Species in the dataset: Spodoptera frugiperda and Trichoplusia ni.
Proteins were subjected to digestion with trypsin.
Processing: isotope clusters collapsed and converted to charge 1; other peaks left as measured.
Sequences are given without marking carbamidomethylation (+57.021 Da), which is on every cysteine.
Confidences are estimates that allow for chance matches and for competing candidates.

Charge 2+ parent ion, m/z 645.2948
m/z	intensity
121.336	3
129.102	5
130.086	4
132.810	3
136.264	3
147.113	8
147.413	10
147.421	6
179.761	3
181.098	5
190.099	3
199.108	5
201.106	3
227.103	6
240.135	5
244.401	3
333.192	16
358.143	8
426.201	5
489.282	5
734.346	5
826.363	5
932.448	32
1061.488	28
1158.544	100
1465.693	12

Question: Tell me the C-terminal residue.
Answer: Lysine [K].

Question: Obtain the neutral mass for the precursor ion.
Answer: Result 1288.575 Da; calc: (m/z − 1.00728) × 2.

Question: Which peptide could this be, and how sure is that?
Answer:
* MPEAQDEGVWK	0.99

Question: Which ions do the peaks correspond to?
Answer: 147.113 -> y1, 333.192 -> y2, 489.282 -> y4, 932.448 -> y8, 1061.488 -> y9, 1158.544 -> y10, 358.143 -> b3, 129.102 -> y1-18, 130.086 -> y1-17, 201.106 -> a2, 199.108 -> internal-PE-28, 227.103 -> internal-PE, 426.201 -> internal-PEAQ